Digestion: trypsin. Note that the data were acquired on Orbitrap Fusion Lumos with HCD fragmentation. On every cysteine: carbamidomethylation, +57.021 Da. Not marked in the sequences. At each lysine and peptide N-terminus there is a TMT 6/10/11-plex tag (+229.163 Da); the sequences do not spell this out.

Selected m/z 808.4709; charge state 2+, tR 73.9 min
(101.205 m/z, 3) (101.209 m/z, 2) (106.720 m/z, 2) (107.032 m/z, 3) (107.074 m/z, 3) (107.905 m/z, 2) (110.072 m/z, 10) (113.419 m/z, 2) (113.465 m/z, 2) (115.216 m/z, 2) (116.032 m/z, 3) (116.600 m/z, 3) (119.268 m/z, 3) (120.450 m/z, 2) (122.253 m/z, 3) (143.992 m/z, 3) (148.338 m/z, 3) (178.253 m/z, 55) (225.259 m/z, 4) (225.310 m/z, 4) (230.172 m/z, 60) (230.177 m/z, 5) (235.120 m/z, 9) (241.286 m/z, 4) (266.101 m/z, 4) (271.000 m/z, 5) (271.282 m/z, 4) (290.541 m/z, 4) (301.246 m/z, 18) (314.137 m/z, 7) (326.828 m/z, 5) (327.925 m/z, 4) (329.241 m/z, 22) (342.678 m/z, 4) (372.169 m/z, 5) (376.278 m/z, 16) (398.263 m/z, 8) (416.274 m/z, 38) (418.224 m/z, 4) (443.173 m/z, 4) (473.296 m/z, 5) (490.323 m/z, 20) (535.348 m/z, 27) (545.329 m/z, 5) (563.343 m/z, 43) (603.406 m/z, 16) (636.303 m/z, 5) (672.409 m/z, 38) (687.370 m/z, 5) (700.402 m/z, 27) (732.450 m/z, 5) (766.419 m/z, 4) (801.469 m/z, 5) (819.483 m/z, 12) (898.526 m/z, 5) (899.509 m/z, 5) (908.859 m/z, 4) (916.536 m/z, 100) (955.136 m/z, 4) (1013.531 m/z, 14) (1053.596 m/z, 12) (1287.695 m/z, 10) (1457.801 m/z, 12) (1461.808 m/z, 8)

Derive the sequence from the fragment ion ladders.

The precursor has m/z 808.4709 and charge 2+, which gives a neutral mass of 1614.927 Da.

y ladder from the C-terminus, baseline water + proton = 19.018:
y1 376.278: +357.260 = K(+229.16)
y2 490.323: +114.045 = N
y3 603.406: +113.083 = L/I
y4 732.450: +129.044 = E
y5 819.483: +87.033 = S
y6 916.536: +97.053 = P
y7 1053.596: +137.060 = H
y9 1287.695: +234.099 = a gap consistent with A + Y, or F + S, or H + P
Gap from the last y ion to MH+: 328.24 = V with the terminal +229.16

The b ions, taken from the N-terminus, build up from a proton (1.007):
b1 329.241: +328.234 = V with the terminal +229.16
b2 416.274: +87.033 = S
b3 563.343: +147.069 = F
b4 700.402: +137.059 = H
b 1013.531: +313.129 = an unassigned stretch
From the final b ion to the whole peptide (MH+ minus water): 584.39 = an unassigned stretch

The match is VSFHPSEINK (calculated mass 1614.914 Da). The ladders do not distinguish L from I.

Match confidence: very strong, 99%
Matched peaks: 110.072 = imm(H); 230.172 = whole tag; 235.120 = int. HP; 301.246 = a1; 314.137 = int. PSE; 329.241 = b1; 372.169 = int. SFH; 376.278 = y1; 398.263 = b2-18; 416.274 = b2; 473.296 = y2-17; 490.323 = y2; 535.348 = a3; 545.329 = b3-18; 563.343 = b3; 603.406 = y3; 672.409 = a4; 700.402 = b4; 732.450 = y4; 801.469 = y5-18; 819.483 = y5; 898.526 = y6-18; 899.509 = y6-17; 916.536 = y6; 1013.531 = b7; 1053.596 = y7; 1287.695 = y9